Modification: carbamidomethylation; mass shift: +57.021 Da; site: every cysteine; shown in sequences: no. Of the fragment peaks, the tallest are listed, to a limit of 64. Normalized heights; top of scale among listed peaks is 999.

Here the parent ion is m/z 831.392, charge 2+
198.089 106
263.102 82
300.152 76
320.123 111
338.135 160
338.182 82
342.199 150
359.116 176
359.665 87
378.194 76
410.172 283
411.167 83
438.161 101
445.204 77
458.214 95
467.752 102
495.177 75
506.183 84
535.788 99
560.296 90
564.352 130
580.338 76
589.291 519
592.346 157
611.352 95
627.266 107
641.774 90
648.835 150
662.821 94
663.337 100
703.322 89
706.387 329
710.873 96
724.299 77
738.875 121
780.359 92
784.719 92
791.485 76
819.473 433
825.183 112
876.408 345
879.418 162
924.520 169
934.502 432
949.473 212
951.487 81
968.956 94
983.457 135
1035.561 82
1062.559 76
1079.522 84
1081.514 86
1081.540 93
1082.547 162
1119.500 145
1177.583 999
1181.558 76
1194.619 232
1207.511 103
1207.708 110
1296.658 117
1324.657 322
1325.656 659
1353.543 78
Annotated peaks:
- 338.135: y3 +FDG
- 1207.511: y10
- 342.199: b3 +VEL
- 592.346: b5 +LH
- 706.387: b6 +N
- 819.473: b7 +I
- 934.502: b8 +D
- 467.752: b8²⁺
- 1062.559: b9 +Q
- 1177.583: b10 +D
- 589.291: b10²⁺
- 1324.657: b11 +F
- 662.821: b11²⁺
- 320.123: y3-H2O
- 564.352: a5
- 1296.658: a11
- 410.172: int DFF
Call: VELLHNIDQDFFDG
Match probability: 99%
PTMs: none
Formula: C75H108N18O25
Theoretical neutral mass: 1660.7733 Da
Share of listed intensity explained: 44%
Backbone bonds with an ion: 9 of 13
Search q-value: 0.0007
Source protein: Arylsulfatase B (Arsb, P50429)
Neutral mass: 1660.769 Da
Order not shown by the fragments: V1-L3, F12-G14

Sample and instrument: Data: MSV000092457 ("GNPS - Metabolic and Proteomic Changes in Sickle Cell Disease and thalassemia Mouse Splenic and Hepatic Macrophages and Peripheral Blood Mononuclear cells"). The sample is from Mus musculus. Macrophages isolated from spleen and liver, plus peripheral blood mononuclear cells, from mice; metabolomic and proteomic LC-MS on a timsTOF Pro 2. Sample details: material: spleen macrophages; health: beta-thalassemia; genotype: Hbbth3/+ (heterozygous beta1/beta2 globin deletion). The proteins had been digested by trypsin. These spectra were measured on timsTOF Pro 2.